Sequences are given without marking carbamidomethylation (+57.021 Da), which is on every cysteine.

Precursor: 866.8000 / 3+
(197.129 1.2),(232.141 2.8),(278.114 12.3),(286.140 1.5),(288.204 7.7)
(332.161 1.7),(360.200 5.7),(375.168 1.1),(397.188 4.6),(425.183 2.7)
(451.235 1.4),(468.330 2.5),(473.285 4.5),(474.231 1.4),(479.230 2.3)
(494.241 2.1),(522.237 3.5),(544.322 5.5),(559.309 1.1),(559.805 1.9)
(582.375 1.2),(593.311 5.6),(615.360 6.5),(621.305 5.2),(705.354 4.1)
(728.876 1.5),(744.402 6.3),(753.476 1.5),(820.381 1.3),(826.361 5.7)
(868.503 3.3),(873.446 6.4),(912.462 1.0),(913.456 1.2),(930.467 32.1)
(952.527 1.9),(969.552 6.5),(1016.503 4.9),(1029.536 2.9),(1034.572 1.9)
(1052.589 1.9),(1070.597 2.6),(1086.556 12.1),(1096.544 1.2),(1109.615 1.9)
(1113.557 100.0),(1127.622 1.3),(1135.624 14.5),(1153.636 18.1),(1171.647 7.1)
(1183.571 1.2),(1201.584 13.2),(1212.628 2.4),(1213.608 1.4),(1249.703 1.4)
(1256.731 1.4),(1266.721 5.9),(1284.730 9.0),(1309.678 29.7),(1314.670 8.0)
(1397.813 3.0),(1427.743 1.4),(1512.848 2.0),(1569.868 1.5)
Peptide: RVVINK[Carbamyl]DTTTIIDGVGEEAAIQGR
Confidence in the match: 90%
Also possible: none in contention
PTMs: carbamylation on K6 | Theoretical neutral mass: 2597.3773 Da | Precursor mass error: +0.3 ppm | Matched intensity: 44% | Bond coverage: 19 of 23 | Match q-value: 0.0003 | Measured neutral mass: 2597.378 Da | Order not shown by the fragments: R1-I4, G23-R24
Fragment matches: 930.467 is y9, 1153.636 is b10-18, 1201.584 is y12, 1086.556 is y11, 1284.730 is b11, 1314.670 is y13, 1171.647 is b10, 615.360 is y6, 969.552 is b8, 873.446 is y8, 744.402 is y7, 1266.721 is b11-18, 360.200 is y3, 544.322 is y5, 473.285 is y4, 868.503 is b7, 1397.813 is b12, 1029.536 is y10, 232.141 is y2, 1070.597 is b9, 468.330 is b4, 1512.848 is b13, 1052.589 is b9-18, 952.527 is b8-17, 753.476 is b6, 1569.868 is b14, 286.140 is internal IDG, 1427.743 is y14, 1256.731 is a11, 582.375 is b5, 1183.571 is y12-18, 912.462 is y9-18

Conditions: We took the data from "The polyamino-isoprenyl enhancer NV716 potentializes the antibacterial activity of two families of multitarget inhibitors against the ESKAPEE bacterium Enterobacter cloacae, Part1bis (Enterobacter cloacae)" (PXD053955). Sample from Enterobacter cloacae. Conditions of this sample: strain: ATCC 23355; material: cell lysate; extract: streptavidin enrichment of click-labelled proteins. The digestion used trypsin. Run on Q Exactive Plus. Peaks come from MaxQuant's processed lists, in which most multiply charged fragments are given as 1+.